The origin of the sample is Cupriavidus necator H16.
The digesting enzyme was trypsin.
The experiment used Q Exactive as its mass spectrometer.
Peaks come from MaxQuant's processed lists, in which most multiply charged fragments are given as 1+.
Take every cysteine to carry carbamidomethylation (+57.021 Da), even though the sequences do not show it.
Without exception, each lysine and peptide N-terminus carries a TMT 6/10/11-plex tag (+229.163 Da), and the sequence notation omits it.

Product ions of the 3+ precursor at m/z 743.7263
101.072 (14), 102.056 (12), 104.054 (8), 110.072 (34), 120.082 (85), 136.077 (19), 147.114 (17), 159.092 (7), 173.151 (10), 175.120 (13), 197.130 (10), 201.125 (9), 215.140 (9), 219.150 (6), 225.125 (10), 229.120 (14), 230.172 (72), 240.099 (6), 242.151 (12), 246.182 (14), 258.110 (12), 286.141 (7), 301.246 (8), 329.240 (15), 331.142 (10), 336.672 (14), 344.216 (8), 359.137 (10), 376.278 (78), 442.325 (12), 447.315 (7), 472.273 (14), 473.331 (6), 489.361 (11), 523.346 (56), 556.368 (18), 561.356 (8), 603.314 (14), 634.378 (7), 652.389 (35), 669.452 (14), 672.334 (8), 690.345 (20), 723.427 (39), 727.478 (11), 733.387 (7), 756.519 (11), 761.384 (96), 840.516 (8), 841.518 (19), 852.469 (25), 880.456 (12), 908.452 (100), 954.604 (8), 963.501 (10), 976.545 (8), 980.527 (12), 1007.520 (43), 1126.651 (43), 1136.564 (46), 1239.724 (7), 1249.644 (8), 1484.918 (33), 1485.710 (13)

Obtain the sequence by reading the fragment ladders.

The precursor m/z of 743.7263 at charge 3+ translates to a neutral mass of 2228.157 Da.

y series, C-terminal end first, starting from the mass of water plus a proton (19.018):
y1 376.278: +357.260 = K(+229.16)
y2 523.346: +147.068 = F
y3 652.389: +129.043 = E
y4 723.427: +71.038 = A
y5 852.469: +129.042 = E
y6 980.527: +128.058 = Q
MH+ minus the last y ion: 1248.64 = an unassigned stretch

Take a proton (1.007) as the start and read the b series from the N-terminus:
b1 344.216: +343.209 = N with the terminal +229.16
b2 472.273: +128.057 = Q
b3 603.314: +131.041 = M
b4 690.345: +87.031 = S
b5 761.384: +71.039 = A
b6 908.452: +147.068 = F
b7 1007.520: +99.068 = V
b8 1136.564: +129.044 = E
b9 1249.644: +113.080 = L/I

The match is the peptide NQMSAFVELQEAEFK. Its calculated mass is 2228.155 Da. These steps cannot tell L from I.

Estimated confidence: almost certain
Ion assignments:
908.452,b6+
761.384,b5+
120.082,imm. F
376.278,y1+
230.172,tag ion
523.346,y2+
1136.564,b8+
1007.520,b7+
723.427,y4+
652.389,y3+
852.469,y5+
690.345,b4+
229.120,internal VE
101.072,imm. Q
603.314,b3+
472.273,b2+
102.056,imm. E
880.456,a6+
242.151,internal LQ
980.527,y6+
258.110,internal QE
963.501,y6-NH3+
201.125,internal VE-CO
672.334,b4-H2O+
1249.644,b9+
104.054,imm. M
344.216,b1+
733.387,a5+
634.378,y3-H2O+
240.099,internal QE-H2O